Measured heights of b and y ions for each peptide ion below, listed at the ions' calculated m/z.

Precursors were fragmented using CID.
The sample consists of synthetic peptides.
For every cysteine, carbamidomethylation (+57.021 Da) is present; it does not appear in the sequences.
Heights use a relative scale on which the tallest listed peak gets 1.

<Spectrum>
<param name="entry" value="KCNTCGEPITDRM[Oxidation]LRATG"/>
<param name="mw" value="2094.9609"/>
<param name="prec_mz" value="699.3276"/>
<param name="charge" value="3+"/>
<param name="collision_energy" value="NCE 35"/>
<mz>248.124 259.158 289.133 361.141 403.176 404.225 410.727 425.663 468.240 474.189 504.223 517.309 575.306 581.255 623.832 638.768 664.254 664.345 716.819 716.864 721.276 790.337 796.880 820.446 846.879 847.403 850.318 904.425 924.929 935.473 947.371 960.448 984.440 1036.520 1060.455 1149.604 1161.503 1246.657 1276.530 1375.700 1592.752</mz>
<y>0.01 0.01 0.03 0.01 0.01 0.01 0.10 0.01 0.01 0.01 0.01 0.02 0.01 0.01 0.46 0.02 0.10 0.10 0.07 0.07 0.01 0.01 0.16 0.04 0.01 0.18 0.16 0.42 0.01 0.01 0.01 0.01 1.00 0.01 0.01 0.01 0.01 0.01 0.05 0.01 0.01</y>
<annotation>"y3" "y5++" "b2" "b6++" "b3" "y4" "y7++" "b7++" "y8++" "b8++" "b4" "y5" "y10++" "b10++" "y11++" "b11++" "b5" "y6" "b12++" "y13++" "b6" "b13++" "y14++" "y7" "b14++" "y15++" "b7" "y16++" "b15++" "y8" "b8" "b16++" "y17++" "y9" "b9" "y10" "b10" "y11" "b11" "y12" "y14"</annotation>
</Spectrum>

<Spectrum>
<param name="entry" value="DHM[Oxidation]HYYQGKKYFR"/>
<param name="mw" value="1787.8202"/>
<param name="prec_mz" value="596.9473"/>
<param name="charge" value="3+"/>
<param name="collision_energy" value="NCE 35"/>
<mz>175.119 243.129 253.093 269.097 307.176 322.187 371.224 399.735 400.129 432.161 463.764 485.251 496.190 524.701 588.748 613.346 626.827 652.796 695.357 700.251 734.327 741.441 768.874 798.462 807.862 837.404 863.314 926.521 991.373 1048.394 1089.584 1176.489 1252.647</mz>
<y>0.03 0.01 0.25 0.01 0.03 0.03 0.04 0.14 0.14 0.05 0.09 0.20 0.07 0.08 0.13 0.30 0.30 0.26 1.00 0.05 0.02 0.07 0.94 0.17 0.07 0.01 0.05 0.05 0.03 0.01 0.04 0.01 0.01</y>
<annotation>"y1" "y3++" "b2" "b4++" "y4++" "y2" "y5++" "y6++" "b3" "b6++" "y7++" "y3" "b7++" "b8++" "b9++" "y4" "y9++" "b10++" "y10++" "b5" "b11++" "y5" "y11++" "y6" "b12++" "y12++" "b6" "y7" "b7" "b8" "y8" "b9" "y9"</annotation>
</Spectrum>

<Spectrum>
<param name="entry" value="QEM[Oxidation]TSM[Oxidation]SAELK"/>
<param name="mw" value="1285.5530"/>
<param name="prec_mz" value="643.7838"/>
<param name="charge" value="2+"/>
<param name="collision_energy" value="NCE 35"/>
<mz>258.108 260.197 274.158 347.676 389.239 391.192 405.144 460.277 506.192 515.233 547.309 579.755 593.224 694.344 740.259 781.376 827.291 882.424 898.328 1027.371 1029.459 1140.455 1158.502</mz>
<y>0.11 0.54 0.01 0.02 0.48 0.01 0.07 0.32 0.20 0.46 0.97 0.07 0.06 0.68 0.05 0.98 0.04 1.00 0.06 0.14 0.42 0.15 0.03</y>
<annotation>"b2" "y2" "y5++" "y6++" "y3" "y7++" "b3" "y4" "b4" "y9++" "y5" "y10++" "b5" "y6" "b6" "y7" "b7" "y8" "b8" "b9" "y9" "b10" "y10"</annotation>
</Spectrum>

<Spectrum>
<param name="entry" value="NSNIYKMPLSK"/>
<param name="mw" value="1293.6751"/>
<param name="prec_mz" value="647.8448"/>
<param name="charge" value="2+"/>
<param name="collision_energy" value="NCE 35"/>
<mz>202.082 234.145 288.165 316.125 347.229 352.212 360.687 426.208 429.209 444.282 490.286 531.276 547.307 574.792 575.322 590.823 592.273 703.417 720.367 851.408 866.480 948.461 979.565 1061.545 1093.607 1148.577 1180.639</mz>
<y>0.14 0.10 0.03 0.19 0.03 0.01 0.01 0.05 0.21 0.51 0.04 0.02 0.24 0.06 0.47 0.19 0.09 0.31 0.07 0.25 1.00 0.02 0.21 0.15 0.10 0.08 0.01</y>
<annotation>"b2" "y2" "y5++" "b3" "y3" "y6++" "b6++" "b7++" "b4" "y4" "y8++" "b9++" "y9++" "b10++" "y5" "y10++" "b5" "y6" "b6" "b7" "y7" "b8" "y8" "b9" "y9" "b10" "y10"</annotation>
</Spectrum>

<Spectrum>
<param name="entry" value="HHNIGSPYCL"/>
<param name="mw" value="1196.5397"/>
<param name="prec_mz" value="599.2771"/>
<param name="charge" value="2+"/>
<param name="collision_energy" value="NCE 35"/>
<mz>275.125 280.140 292.133 323.656 372.183 389.168 453.714 455.196 502.252 530.748 533.730 552.249 559.274 639.281 646.306 696.302 743.358 809.386 906.422 923.429 1060.488 1066.452</mz>
<y>0.09 0.01 0.21 0.01 0.02 0.02 0.06 0.03 0.16 0.01 1.00 0.73 0.08 0.07 0.58 0.11 0.01 0.03 0.34 0.03 0.01 0.01</y>
<annotation>"b2" "b5++" "y2" "b6++" "b7++" "b3" "b8++" "y3" "b4" "y9++" "b9++" "y4" "b5" "y5" "b6" "y6" "b7" "y7" "b8" "y8" "y9" "b9"</annotation>
</Spectrum>